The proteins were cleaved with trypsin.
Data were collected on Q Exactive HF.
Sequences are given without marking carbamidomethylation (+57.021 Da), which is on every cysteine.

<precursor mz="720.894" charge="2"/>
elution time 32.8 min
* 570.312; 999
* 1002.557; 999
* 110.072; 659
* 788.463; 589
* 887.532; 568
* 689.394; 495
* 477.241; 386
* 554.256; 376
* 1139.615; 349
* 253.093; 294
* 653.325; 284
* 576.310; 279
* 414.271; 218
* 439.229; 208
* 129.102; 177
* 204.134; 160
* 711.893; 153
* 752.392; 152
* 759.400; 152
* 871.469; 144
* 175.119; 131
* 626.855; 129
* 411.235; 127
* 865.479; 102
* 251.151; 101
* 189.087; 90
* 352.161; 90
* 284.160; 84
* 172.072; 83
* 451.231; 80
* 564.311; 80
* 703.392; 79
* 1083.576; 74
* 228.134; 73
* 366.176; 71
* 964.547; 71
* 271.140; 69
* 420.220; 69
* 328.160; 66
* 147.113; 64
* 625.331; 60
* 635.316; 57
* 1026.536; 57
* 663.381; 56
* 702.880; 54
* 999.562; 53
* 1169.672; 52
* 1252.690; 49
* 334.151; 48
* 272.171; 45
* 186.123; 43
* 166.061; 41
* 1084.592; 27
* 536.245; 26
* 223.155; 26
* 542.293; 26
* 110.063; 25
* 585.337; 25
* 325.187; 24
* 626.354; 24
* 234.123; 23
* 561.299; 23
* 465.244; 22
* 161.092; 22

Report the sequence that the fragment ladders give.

The precursor at m/z 720.894 with charge 2+ has a neutral mass of 1439.773 Da.

Here is the y series, read from the C-terminus and starting from water plus a proton (19.018):
y1 175.119: +156.101 = R
y 420.220: +245.101 = maybe M + N; order not shown
y 477.241: +57.021 = G
y 576.310: +99.069 = V
y 689.394: +113.084 = L/I
y 788.463: +99.069 = V
y 887.532: +99.069 = V
y 1002.557: +115.025 = D
y 1139.615: +137.058 = H
y 1252.690: +113.075 = L/I
Delta (MH+ - last y): 188.09 = maybe S + T; order not shown

The b series goes from the N-terminus, and its starting value is a proton (1.007):
b2 189.087: +188.080 = maybe G + M, or S + T; order not shown
b4 439.229: +250.142 = maybe H + L/I; order not shown
b5 554.256: +115.027 = D
b6 653.325: +99.069 = V
b7 752.392: +99.067 = V
b8 865.479: +113.087 = L/I
b9 964.547: +99.068 = V

Together the steps give <gap 188.080>LHDVVLVG<gap 245.101>R, with each open stretch written as its mass. L is written for L/I.

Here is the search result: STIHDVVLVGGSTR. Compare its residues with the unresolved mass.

The gap of 188.080 is ST, calculated 188.080.
The gap of 245.101 is GST, calculated 245.101.
Total: 1439.773 Da calculated, 1439.773 Da from the precursor.

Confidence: near certain, 99%
Peak identities:
ion	m/z
imm(H)	110.072
a2	161.092
y1	175.119
b2	189.087
int IH-CO	223.155
int IH	251.151
int HD	253.093
b3-H2O	284.160
int HDV	352.161
int IHD	366.176
a4	411.235
y4	420.220
b4	439.229
int HDVV	451.231
int IHDV	465.244
y5	477.241
b5-H2O	536.245
b5	554.256
y11 2+	570.312
y6	576.310
a6	625.331
y12 2+	626.855
b6-H2O	635.316
b6	653.325
y7	689.394
parent-H2O 2+	711.893
b7	752.392
y8	788.463
b8	865.479
y9	887.532
b9	964.547
y10	1002.557
y11	1139.615
y12	1252.690